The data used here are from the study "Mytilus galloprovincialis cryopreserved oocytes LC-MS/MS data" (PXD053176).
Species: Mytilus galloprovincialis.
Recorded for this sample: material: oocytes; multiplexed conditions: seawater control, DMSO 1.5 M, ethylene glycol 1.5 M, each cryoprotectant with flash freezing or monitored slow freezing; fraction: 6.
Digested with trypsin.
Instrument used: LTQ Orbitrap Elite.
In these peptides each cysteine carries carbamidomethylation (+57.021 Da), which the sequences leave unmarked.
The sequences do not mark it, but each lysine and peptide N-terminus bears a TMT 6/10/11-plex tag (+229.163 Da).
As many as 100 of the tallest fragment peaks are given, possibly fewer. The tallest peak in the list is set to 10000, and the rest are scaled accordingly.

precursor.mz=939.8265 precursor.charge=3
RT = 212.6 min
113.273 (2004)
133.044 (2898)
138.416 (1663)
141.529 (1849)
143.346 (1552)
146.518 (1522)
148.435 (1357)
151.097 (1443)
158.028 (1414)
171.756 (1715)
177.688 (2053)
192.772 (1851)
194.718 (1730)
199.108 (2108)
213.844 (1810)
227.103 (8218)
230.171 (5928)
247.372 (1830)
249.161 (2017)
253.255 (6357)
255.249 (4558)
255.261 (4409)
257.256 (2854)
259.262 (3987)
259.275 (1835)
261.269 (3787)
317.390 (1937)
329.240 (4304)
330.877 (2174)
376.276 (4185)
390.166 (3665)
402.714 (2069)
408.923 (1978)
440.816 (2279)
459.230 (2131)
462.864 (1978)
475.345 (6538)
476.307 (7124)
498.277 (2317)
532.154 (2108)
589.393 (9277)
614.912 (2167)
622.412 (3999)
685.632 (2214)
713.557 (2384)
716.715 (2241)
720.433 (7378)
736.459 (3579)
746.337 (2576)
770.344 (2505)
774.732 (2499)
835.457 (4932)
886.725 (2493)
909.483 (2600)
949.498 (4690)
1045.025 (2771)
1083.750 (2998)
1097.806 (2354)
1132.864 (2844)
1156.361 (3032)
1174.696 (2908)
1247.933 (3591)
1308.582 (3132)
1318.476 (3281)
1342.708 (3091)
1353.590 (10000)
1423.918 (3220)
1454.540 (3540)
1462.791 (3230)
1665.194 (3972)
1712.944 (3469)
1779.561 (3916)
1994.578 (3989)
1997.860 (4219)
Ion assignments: Imm-C(cam) at 133.044, intact tag at 230.171, b1 at 329.240, y1 at 376.276, internal-PEY at 390.166, y2 at 475.345, b2 at 476.307, b3 at 589.393, y3 at 622.412, b4 at 720.433, y4 at 736.459, b5 at 835.457, b6 at 949.498, b9 at 1353.590
Best match: VFIMDNCEDLIPEYLNFVK
Match confidence: firm, 99%
Mods: only the fixed ones
Elemental formula: C124[13C]8H203N25[15N]2O36S2
Precursor error: +1.5 ppm
Explained intensity: 32%
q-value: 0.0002